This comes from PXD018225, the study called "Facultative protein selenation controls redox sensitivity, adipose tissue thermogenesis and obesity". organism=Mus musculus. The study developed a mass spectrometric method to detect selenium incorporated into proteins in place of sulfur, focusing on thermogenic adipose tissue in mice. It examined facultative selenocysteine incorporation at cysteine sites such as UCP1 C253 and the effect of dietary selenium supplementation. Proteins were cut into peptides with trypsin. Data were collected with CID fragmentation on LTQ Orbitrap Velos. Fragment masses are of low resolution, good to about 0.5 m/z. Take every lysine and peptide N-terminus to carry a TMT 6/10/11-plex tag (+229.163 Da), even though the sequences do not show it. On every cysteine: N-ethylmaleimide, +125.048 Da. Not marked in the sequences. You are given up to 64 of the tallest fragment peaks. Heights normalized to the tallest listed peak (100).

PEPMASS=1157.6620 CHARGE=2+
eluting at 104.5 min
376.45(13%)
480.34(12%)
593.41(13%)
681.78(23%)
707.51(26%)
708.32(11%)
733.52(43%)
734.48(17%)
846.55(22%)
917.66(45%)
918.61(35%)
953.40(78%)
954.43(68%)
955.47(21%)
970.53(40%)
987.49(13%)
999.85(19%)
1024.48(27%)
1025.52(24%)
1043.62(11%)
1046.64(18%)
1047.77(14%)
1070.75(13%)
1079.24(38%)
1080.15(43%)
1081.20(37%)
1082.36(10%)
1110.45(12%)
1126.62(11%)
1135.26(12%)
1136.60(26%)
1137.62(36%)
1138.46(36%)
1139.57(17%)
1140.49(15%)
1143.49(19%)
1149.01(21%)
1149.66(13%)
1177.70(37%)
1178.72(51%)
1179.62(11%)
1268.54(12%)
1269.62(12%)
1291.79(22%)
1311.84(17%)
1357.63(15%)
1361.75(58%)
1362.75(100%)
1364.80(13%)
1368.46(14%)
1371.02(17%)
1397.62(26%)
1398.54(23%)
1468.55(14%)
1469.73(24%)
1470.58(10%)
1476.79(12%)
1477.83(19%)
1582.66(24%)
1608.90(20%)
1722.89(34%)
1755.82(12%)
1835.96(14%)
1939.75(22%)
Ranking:
1. SYLNMDAIMEAIKK (confidence 0.99)
Modified residues: only the fixed ones | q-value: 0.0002 | Protein match: Propionyl-CoA carboxylase alpha chain, mitochondrial (Pcca, Q91ZA3) | Taxon: Mus musculus | Stretches of unproven order: none
Peaks accounted for:
376.45 y(1)
480.34 b(2)
593.41 b(3)
707.51 b(4)
708.32 b(4) isotope
733.52 y(2)
734.48 y(2) isotope
846.55 y(3)
917.66 y(4)
953.40 b(6)
999.85 y(13)^2
1024.48 b(7)
1046.64 y(5)
1047.77 y(5) isotope
1137.62 b(8)
1177.70 y(6)
1268.54 b(9)
1361.75 y(8)
1397.62 b(10)
1398.54 b(10) isotope
1468.55 b(11)
1476.79 y(9)